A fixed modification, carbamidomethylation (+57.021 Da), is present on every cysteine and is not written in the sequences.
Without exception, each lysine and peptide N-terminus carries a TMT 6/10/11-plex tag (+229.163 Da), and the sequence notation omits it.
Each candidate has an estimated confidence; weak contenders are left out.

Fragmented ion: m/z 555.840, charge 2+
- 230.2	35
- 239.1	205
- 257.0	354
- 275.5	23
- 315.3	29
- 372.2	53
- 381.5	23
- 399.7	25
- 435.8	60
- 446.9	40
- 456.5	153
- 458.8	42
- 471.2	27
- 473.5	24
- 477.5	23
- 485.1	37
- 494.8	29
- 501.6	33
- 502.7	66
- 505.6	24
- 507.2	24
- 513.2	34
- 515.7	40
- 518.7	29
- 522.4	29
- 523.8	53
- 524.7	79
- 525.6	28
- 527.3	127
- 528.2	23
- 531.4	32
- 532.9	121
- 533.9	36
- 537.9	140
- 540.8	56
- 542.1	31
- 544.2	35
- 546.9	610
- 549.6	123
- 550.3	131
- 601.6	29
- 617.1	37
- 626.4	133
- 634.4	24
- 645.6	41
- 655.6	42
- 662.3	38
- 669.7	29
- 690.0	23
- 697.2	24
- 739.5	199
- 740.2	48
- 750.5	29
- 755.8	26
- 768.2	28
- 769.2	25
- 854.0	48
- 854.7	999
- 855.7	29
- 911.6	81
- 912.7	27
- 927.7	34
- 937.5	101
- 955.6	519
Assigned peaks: 257.0 y(2) +TH; 372.2 y(3) +D; 456.5 b(2) +IL; 626.4 b(4) +GL; 739.5 b(5) +L; 854.7 b(6) +D; 955.6 b(7) +T; 239.1 y(2)-H2O; 750.5 y(7)-H2O; 937.5 b(7)-H2O; 315.3 a(1); 546.9 prec-H2O(2+); 855.7 b(6) 13C
Candidates:
#1 ILGLLDTH (confident)
Intensity explained: 60%
Protein's organism: Mus musculus
Measured neutral mass: 1109.665 Da
Residues the ladder does not order: I1-L2, G3-L4

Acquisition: The study's record names Homo sapiens and Mus musculus. Cleavage enzyme: trypsin. Fragmented by CID. Fragment tolerance: 0.5 m/z.